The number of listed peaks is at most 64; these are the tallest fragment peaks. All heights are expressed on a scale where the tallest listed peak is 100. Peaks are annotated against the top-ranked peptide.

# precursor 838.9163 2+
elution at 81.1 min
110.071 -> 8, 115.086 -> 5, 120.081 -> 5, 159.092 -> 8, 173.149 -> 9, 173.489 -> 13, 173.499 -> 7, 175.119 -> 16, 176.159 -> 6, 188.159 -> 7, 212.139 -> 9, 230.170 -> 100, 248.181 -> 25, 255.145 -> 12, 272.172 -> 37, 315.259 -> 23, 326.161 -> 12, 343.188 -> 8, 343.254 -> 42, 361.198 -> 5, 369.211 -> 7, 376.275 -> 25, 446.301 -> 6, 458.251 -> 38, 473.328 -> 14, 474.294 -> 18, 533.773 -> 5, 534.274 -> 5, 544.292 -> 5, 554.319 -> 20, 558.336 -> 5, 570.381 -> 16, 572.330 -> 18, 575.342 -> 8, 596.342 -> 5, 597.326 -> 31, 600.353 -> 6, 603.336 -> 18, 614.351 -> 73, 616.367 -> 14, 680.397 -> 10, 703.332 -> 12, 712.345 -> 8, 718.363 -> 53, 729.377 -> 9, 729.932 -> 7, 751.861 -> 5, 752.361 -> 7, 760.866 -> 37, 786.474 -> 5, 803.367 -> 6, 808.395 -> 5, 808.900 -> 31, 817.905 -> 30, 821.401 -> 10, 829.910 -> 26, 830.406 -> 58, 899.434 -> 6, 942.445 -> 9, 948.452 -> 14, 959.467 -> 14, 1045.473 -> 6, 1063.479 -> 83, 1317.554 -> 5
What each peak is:
- 175.119: y1
- 272.172: y2
- 614.351: y4
- 729.377: y5
- 959.467: y7
- 343.254: b1
- 474.294: b2
- 603.336: b3
- 718.363: b4
- 948.452: b6
- 1063.479: b7
- 703.332: b9^2
- 751.861: b10^2
- 255.145: y2-17
- 596.342: y4-18
- 597.326: y4-17
- 712.345: y5-17
- 942.445: y7-17
- 1317.554: y10-17
- 1045.473: b7-18
- 315.259: a1
- 446.301: a2
- 575.342: a3
- 829.910: precursor-18^2
- 830.406: precursor-17^2
- 343.188: internal WR
- 159.092: imm W
- 230.170: tag ion
- 752.361: b10^2 13C
Possible sequences:
- (+229.16)-LMEDTEDWRPR | 99%
Modified residues: a TMT 6/10/11-plex tag on the N-terminus | Molecular formula: C69[13C]4H114N19[15N]O23S | Bonds covered: 8 of 10 | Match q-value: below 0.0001 | Residues whose order the peaks leave open: T5-E6, W8-R9

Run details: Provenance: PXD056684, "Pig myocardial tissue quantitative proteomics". The sample originates from Sus scrofa domesticus. Experimental condition: strain: Large White; material: myocardial tissue. Enzyme used for proteolysis: trypsin. Precursors were fragmented using HCD; instrument: Orbitrap Fusion.